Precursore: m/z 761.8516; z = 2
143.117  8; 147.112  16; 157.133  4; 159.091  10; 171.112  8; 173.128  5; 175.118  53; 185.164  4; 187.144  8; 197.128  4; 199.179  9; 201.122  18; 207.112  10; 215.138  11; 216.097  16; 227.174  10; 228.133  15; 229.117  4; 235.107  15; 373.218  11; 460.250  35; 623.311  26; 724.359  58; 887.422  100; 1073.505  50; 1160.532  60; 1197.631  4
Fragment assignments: 175.12 -> y1; 373.22 -> y3; 460.25 -> y4; 623.31 -> y5; 724.36 -> y6; 887.42 -> y7; 1073.51 -> y8; 1160.53 -> y9; 216.10 -> b3; 207.11 -> int(SF-CO); 235.11 -> int(SF); 159.09 -> imm. W
Rank 1: GASFSWYTYSPTR (secure, 99%)
Molecular formula: C71H95N17O21
Monoisotopic mass: 1521.6888 Da
Precursor error: -0.1 ppm
Matched intensity: 78%
Bonds covered: 9 of 12
Precursor neutral mass: 1521.689 Da

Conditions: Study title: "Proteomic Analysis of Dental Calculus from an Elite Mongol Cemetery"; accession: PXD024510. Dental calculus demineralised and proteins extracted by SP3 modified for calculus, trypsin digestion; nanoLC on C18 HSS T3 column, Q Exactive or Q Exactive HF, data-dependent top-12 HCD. Sample details: organism: Homo sapiens; material: dental calculus (archaeological); extract: SP3 protein extraction, trypsin digest. Cleavage enzyme: trypsin.